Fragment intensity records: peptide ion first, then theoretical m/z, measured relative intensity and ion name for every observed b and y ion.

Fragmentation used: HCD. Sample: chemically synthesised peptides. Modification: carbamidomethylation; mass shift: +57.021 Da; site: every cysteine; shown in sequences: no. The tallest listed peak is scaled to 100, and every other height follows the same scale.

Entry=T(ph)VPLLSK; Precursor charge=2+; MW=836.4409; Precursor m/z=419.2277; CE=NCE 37
[147.113, 21] y1 | [234.145, 51] y2 | [279.186, 47] y5^2+ |
[281.090, 1] b2 | [347.229, 60] y3 | [460.313, 32] y4 |
[557.366, 100] y5 | [656.434, 8] y6
//

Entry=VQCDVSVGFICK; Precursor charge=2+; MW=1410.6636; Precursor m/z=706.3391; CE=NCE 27
[147.113, 4] y1 | [228.134, 65] b2 | [307.143, 22] y2 |
[388.165, 12] b3 | [420.228, 12] y3 | [503.192, 11] b4 |
[567.296, 6] y4 | [592.776, 7] y10^2+ | [602.260, 6] b5 |
[624.317, 38] y5 | [656.805, 10] y11^2+ | [723.386, 14] y6 |
[788.361, 1] b7 | [810.418, 48] y7 | [909.486, 16] y8 |
[992.451, 1] b9 | [1024.513, 25] y9 | [1184.544, 100] y10
//

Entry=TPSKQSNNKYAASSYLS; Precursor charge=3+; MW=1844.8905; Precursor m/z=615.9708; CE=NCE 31
[106.050, 38] y1 | [199.108, 15] b2 | [219.134, 57] y2 |
[286.140, 5] b3 | [382.197, 2] y3 | [414.235, 12] b4 |
[429.209, 1] b8^2+ | [493.257, 4] b9^2+ | [542.293, 8] b5 |
[552.272, 1] y10^2+ | [574.788, 11] b10^2+ | [609.293, 5] y11^2+ |
[610.307, 26] b11^2+ | [627.298, 3] y6 | [629.325, 7] b6 |
[645.826, 26] b12^2+ | [652.810, 2] y12^2+ | [689.341, 22] b13^2+ |
[698.336, 3] y7 | [716.839, 3] y13^2+ | [732.857, 100] b14^2+ |
[743.368, 10] b7 | [780.886, 2] y14^2+ | [814.389, 87] b15^2+ |
[857.411, 12] b8 | [870.931, 6] b16^2+ | [985.506, 5] b9 |
[989.494, 2] y9 | [1148.569, 6] b10 | [1219.607, 3] b11 |
[1290.644, 2] b12
//

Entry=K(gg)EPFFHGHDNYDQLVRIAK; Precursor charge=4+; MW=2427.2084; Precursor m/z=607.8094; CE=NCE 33
[147.113, 48] y1 | [218.150, 9] y2 | [350.247, 8] y6^2+ |
[372.188, 30] b2 | [414.277, 12] y7^2+ | [487.335, 22] y4 |
[553.322, 10] y9^2+ | [586.404, 61] y5 | [604.976, 19] y15^3+ |
[653.999, 11] y16^3+ | [667.857, 8] y11^2+ | [686.350, 100] y17^3+ |
[699.488, 45] y6 | [729.364, 9] y18^3+ | [736.386, 18] y12^2+ |
[761.375, 10] b18^3+ | [764.897, 39] y13^2+ | [801.342, 13] b12^2+ |
[827.546, 43] y7 | [833.426, 36] y14^2+ | [906.961, 35] y15^2+ |
[942.573, 24] y8 | [980.495, 20] y16^2+ | [1029.021, 26] y17^2+
//

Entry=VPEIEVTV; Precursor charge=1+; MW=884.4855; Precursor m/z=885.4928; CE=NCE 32
[197.128, 18] b2 | [219.134, 6] y2 | [326.171, 57] b3 |
[439.255, 30] b4 | [568.298, 100] b5 | [667.366, 26] b6 |
[768.414, 8] b7 | [786.424, 7] y7
//

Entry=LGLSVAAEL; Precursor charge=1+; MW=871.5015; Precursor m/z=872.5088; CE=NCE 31
[132.102, 10] y1 | [171.113, 55] b2 | [261.145, 20] y2 |
[284.197, 80] b3 | [332.182, 25] y3 | [371.229, 100] b4 |
[403.219, 18] y4 | [470.297, 38] b5 | [502.287, 10] y5 |
[541.334, 50] b6 | [612.372, 27] b7 | [741.414, 15] b8
//

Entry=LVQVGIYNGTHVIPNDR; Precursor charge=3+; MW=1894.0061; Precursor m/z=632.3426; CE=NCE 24
[175.119, 3] y1 | [213.160, 24] b2 | [341.218, 38] b3 |
[425.730, 2] y7^2+ | [440.287, 8] b4 | [497.308, 2] b5 |
[501.242, 19] y4 | [504.765, 3] y9^2+ | [561.786, 7] y10^2+ |
[610.392, 2] b6 | [614.326, 6] y5 | [643.318, 38] y11^2+ |
[699.860, 11] y12^2+ | [713.394, 3] y6 | [728.371, 100] y13^2+ |
[777.905, 59] y14^2+ | [841.934, 49] y15^2+ | [850.453, 2] y7 |
[891.468, 3] y16^2+ | [1182.627, 2] b11
//

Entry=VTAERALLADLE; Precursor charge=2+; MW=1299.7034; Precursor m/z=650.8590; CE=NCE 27
[148.060, 30] y1 | [201.123, 24] b2 | [261.145, 38] y2 |
[272.160, 2] b3 | [371.216, 2] b7^2+ | [376.171, 9] y3 |
[427.758, 11] b8^2+ | [447.209, 7] y4 | [463.277, 5] b9^2+ |
[520.790, 47] b10^2+ | [557.304, 3] b5 | [560.293, 7] y5 |
[577.332, 3] b11^2+ | [741.425, 26] b7 | [854.509, 35] b8 |
[900.515, 2] y8 | [925.547, 33] b9 | [1040.573, 100] b10 |
[1100.595, 10] y10 | [1153.658, 18] b11 | [1201.642, 3] y11
//

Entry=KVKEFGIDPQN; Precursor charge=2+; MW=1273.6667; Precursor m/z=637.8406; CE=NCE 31
[133.061, 14] y1 | [228.171, 4] b2 | [261.119, 11] y2 |
[356.266, 4] b3 | [358.172, 100] y3 | [459.258, 9] b8^2+ |
[473.199, 18] y4 | [485.308, 6] b4 | [507.785, 4] b9^2+ |
[571.814, 24] b10^2+ | [632.377, 8] b5 | [643.305, 3] y6 |
[689.398, 3] b6 | [802.482, 29] b7 | [917.509, 98] b8 |
[1014.562, 5] b9 | [1047.510, 6] y9 | [1142.620, 9] b10
//